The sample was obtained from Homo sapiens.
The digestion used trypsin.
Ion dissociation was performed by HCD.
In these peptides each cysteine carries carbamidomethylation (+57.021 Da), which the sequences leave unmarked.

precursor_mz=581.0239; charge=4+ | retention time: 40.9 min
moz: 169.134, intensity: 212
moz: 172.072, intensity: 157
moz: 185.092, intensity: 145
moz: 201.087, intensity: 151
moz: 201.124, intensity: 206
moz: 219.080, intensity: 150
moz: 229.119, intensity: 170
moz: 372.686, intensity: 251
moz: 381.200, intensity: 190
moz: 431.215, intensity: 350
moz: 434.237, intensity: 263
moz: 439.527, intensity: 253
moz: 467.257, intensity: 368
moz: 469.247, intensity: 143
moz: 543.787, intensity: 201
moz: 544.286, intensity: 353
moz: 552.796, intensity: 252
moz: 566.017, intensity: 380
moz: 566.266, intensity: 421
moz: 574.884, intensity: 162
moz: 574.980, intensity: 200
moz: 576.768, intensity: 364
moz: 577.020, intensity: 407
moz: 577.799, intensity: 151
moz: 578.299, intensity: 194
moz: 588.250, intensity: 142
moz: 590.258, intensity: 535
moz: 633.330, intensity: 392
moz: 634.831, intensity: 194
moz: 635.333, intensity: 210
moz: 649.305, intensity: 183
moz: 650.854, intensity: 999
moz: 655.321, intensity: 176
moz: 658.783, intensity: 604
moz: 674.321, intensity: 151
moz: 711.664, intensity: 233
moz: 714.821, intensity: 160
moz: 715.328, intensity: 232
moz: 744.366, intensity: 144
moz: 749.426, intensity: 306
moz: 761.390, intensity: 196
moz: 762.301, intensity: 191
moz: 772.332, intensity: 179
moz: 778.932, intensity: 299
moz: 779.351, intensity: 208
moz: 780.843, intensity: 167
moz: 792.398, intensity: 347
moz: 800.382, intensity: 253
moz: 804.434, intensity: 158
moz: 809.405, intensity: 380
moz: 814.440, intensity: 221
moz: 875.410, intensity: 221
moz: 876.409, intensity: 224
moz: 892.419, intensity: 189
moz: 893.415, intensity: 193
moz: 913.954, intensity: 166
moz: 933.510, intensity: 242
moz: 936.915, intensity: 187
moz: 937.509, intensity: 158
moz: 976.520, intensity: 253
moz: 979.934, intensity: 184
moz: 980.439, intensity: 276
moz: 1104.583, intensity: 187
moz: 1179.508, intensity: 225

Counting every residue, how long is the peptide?
Length: 20 residues.

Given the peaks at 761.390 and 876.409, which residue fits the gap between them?
Spacing 115.019 -> aspartate (D), residue mass 115.027.

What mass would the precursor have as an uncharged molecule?
Using (m/z − 1.00728) × 4, the mass is 2320.066 Da.

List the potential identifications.
[Carbamyl]-QEGHNLGLLHGDMDQSERNK, 99%

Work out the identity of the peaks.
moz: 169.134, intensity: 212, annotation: none
moz: 172.072, intensity: 157, annotation: b1
moz: 185.092, intensity: 145, annotation: none
moz: 201.087, intensity: 151, annotation: none
moz: 201.124, intensity: 206, annotation: none
moz: 219.080, intensity: 150, annotation: none
moz: 229.119, intensity: 170, annotation: none
moz: 372.686, intensity: 251, annotation: y6-NH3^2
moz: 381.200, intensity: 190, annotation: y6^2
moz: 431.215, intensity: 350, annotation: none
moz: 434.237, intensity: 263, annotation: none
moz: 439.527, intensity: 253, annotation: y11^3
moz: 467.257, intensity: 368, annotation: none
moz: 469.247, intensity: 143, annotation: none
moz: 543.787, intensity: 201, annotation: none
moz: 544.286, intensity: 353, annotation: none
moz: 552.796, intensity: 252, annotation: none
moz: 566.017, intensity: 380, annotation: none
moz: 566.266, intensity: 421, annotation: none
moz: 574.884, intensity: 162, annotation: none
moz: 574.980, intensity: 200, annotation: none
moz: 576.768, intensity: 364, annotation: precursor-NH3^4
moz: 577.020, intensity: 407, annotation: precursor-NH3^4 13C
moz: 577.799, intensity: 151, annotation: none
moz: 578.299, intensity: 194, annotation: none
moz: 588.250, intensity: 142, annotation: none
moz: 590.258, intensity: 535, annotation: y10^2
moz: 633.330, intensity: 392, annotation: y5
moz: 634.831, intensity: 194, annotation: none
moz: 635.333, intensity: 210, annotation: none
moz: 649.305, intensity: 183, annotation: b12-NH3^2
moz: 650.854, intensity: 999, annotation: none
moz: 655.321, intensity: 176, annotation: y17^3
moz: 658.783, intensity: 604, annotation: y11^2
moz: 674.321, intensity: 151, annotation: y18^3
moz: 711.664, intensity: 233, annotation: none
moz: 714.821, intensity: 160, annotation: b13-NH3^2
moz: 715.328, intensity: 232, annotation: y12^2
moz: 744.366, intensity: 144, annotation: y6-NH3
moz: 749.426, intensity: 306, annotation: none
moz: 761.390, intensity: 196, annotation: y6
moz: 762.301, intensity: 191, annotation: none
moz: 772.332, intensity: 179, annotation: b14-NH3^2
moz: 778.932, intensity: 299, annotation: none
moz: 779.351, intensity: 208, annotation: b7
moz: 780.843, intensity: 167, annotation: b14^2
moz: 792.398, intensity: 347, annotation: none
moz: 800.382, intensity: 253, annotation: y14^2
moz: 804.434, intensity: 158, annotation: none
moz: 809.405, intensity: 380, annotation: none
moz: 814.440, intensity: 221, annotation: none
moz: 875.410, intensity: 221, annotation: b8-NH3
moz: 876.409, intensity: 224, annotation: y7
moz: 892.419, intensity: 189, annotation: b8
moz: 893.415, intensity: 193, annotation: b8 13C
moz: 913.954, intensity: 166, annotation: y16^2
moz: 933.510, intensity: 242, annotation: none
moz: 936.915, intensity: 187, annotation: none
moz: 937.509, intensity: 158, annotation: none
moz: 976.520, intensity: 253, annotation: none
moz: 979.934, intensity: 184, annotation: none
moz: 980.439, intensity: 276, annotation: none
moz: 1104.583, intensity: 187, annotation: none
moz: 1179.508, intensity: 225, annotation: y10

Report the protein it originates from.
ATP-dependent RNA helicase DDX42 (DDX42, Q86XP3), residues 520 to 539.

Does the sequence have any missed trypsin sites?
Missed cleavage count: 1; located after R18.

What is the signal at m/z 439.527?
The ion y11^3 accounts for m/z 439.527: the last 11 residues (HGDMDQSERNK), charge 3+.

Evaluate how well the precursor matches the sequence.
Error in ppm: +2.2 (calculated m/z 581.0226).